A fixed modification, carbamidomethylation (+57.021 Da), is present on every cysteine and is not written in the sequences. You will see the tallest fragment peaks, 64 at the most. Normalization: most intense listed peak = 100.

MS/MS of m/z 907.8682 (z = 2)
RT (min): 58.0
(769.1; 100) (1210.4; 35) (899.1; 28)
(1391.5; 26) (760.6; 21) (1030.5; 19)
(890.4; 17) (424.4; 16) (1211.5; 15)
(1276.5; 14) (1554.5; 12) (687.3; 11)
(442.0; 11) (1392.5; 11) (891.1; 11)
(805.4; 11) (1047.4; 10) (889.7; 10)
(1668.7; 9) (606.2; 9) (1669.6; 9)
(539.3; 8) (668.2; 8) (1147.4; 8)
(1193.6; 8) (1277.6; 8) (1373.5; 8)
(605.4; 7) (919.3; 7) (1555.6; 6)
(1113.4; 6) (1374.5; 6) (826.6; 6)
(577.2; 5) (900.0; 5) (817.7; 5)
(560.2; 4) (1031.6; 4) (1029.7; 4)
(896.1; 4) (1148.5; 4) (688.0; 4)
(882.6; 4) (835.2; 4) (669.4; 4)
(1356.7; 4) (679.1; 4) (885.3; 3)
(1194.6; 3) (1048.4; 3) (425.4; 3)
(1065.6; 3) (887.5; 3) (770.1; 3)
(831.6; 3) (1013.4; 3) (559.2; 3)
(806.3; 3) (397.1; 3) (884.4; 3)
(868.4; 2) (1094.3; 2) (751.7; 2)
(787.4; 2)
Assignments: {"y3+ +YNK": 424.4, "y4+ +D": 539.3, "y5+ +E": 668.2, "y6+ +H": 805.4, "y7+ +N": 919.3, "y8+ +Q": 1047.4, "y9+ +Y": 1210.4, "y9++": 606.2, "y11++ +YY": 769.1, "b3+ +YDY": 442.0, "b6+ +YYQ": 896.1, "b8+ +NH": 1147.4, "b9+ +E": 1276.5, "b10+ +D": 1391.5, "b11+ +Y": 1554.5, "b12+ +N": 1668.7, "y6-H2O+": 787.4, "y8-NH3+": 1030.5, "y9-NH3+": 1193.6, "y10-NH3+": 1356.7, "a4+": 577.2, "a6+": 868.4, "y10++ or b10-H2O++": 687.3, "precursor-H2O++": 899.1, "y3+ iso1": 425.4, "y6+ iso1": 806.3, "y8-NH3+ iso1": 1031.6, "y8+ iso1": 1048.4, "b8+ iso1": 1148.5, "y9-NH3+ iso1": 1194.6, "y9+ iso1": 1211.5, "b9+ iso1": 1277.6, "b10+ iso1": 1392.5, "b11+ iso1": 1555.6, "b12+ iso1": 1669.6}
Rank 1: YDYYYQNHEDYNK
Confidence: 99%
Runners-up: none
Mods: none; Monoisotopic mass: 1813.7220 Da; Precursor mass error: -0.1 ppm; Bond coverage: 11 of 12; Source protein: Meiotic sister-chromatid recombination protein 3 (MSC3, Q05812); Species: Saccharomyces cerevisiae; Observed mass: 1813.722 Da; Residues whose order the peaks leave open: Y1-D2

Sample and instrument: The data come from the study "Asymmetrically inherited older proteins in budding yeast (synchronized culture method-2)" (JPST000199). Sample: Saccharomyces cerevisiae. Protease for the digest: trypsin. Acquisition was done on LTQ Orbitrap. Low-resolution MS/MS; allow 0.5 m/z on fragment masses.